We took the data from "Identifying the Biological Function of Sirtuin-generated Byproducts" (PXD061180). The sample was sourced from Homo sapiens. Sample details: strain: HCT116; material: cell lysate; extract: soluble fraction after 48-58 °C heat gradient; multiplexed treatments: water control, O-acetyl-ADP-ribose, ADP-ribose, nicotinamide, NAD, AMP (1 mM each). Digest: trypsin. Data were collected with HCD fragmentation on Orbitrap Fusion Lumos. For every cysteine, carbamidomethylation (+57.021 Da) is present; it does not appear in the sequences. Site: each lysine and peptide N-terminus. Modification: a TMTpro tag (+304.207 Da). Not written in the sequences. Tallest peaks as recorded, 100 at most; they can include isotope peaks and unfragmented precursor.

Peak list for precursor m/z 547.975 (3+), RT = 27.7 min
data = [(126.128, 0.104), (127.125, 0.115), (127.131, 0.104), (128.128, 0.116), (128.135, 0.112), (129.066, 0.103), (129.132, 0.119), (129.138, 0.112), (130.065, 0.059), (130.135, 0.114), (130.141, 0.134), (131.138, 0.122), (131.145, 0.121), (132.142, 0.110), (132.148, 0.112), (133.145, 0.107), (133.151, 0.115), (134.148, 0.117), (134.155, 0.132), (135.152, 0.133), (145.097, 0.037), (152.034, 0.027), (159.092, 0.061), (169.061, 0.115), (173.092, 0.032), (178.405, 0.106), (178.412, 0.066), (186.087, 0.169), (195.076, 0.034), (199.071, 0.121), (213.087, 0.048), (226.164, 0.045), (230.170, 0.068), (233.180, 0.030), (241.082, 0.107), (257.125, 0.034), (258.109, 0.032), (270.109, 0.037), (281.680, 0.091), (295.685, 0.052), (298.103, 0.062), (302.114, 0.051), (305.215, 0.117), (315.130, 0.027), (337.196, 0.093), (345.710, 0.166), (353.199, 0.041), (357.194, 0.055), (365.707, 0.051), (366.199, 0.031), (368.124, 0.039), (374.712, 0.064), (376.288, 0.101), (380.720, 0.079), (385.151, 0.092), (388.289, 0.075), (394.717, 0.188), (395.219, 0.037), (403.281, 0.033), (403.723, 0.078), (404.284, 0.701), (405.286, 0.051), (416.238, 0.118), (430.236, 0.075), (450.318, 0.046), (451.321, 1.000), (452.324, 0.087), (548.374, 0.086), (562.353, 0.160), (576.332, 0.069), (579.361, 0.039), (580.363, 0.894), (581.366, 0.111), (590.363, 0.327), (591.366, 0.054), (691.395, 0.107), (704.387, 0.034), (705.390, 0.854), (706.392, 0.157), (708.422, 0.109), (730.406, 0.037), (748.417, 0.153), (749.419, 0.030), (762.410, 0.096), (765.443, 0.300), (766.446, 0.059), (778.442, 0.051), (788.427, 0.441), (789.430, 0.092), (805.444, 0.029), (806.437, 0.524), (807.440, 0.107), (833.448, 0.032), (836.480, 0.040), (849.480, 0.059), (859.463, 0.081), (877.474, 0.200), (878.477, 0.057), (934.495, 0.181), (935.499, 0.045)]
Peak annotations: 451.321 is y1; 226.164 is y1(2+); 580.363 is y2; 708.422 is y3; 765.443 is y4; 836.480 is y5; 404.284 is b1; 590.363 is b2; 705.390 is b3; 806.437 is b4; 877.474 is b5; 934.495 is b6; 562.353 is y2-H2O; 281.680 is y2-H2O(2+); 691.395 is y3-NH3; 345.710 is y3-H2O(2+); 748.417 is y4-NH3; 374.712 is y4-NH3(2+); 788.427 is b4-H2O; 859.463 is b5-H2O; 376.288 is a1; 778.442 is a4; 849.480 is a5; 129.066 is internal AG; 145.097 is internal TA-CO; 173.092 is internal TA; 186.087 is internal GQ; 257.125 is internal AGQ; 258.109 is internal QE; 302.114 is internal WD; 315.130 is internal GQE; 159.092 is imm. W; 305.215 is tag ion; 126.128 is reporter; 127.125 is reporter; 127.131 is reporter; 128.128 is reporter; 128.135 is reporter; 129.132 is reporter; 129.138 is reporter; 130.135 is reporter; 130.141 is reporter; 131.138 is reporter; 131.145 is reporter; 132.142 is reporter; 132.148 is reporter; 133.145 is reporter; 133.151 is reporter; 134.148 is reporter; 134.155 is reporter; 135.152 is reporter; 405.286 is b1 isotope; 452.324 is y1 isotope; 581.366 is y2 isotope; 591.366 is b2 isotope; 706.392 is b3 isotope; 749.419 is y4-NH3 isotope; 766.446 is y4 isotope; 789.430 is b4-H2O isotope; 807.440 is b4 isotope; 878.477 is b5 isotope; 935.499 is b6 isotope
Candidates:
- VWDTAGQEK [0.99]
Formula: C61[13C]14H118N14[15N]4O22; Intensity explained: 81%; Cleavages seen: 8 of 8; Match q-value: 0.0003; Source protein: GTP-binding nuclear protein Ran (RAN, P62826); Organism: Homo sapiens; Termini: one end was not made by the enzyme; Stretches of unproven order: none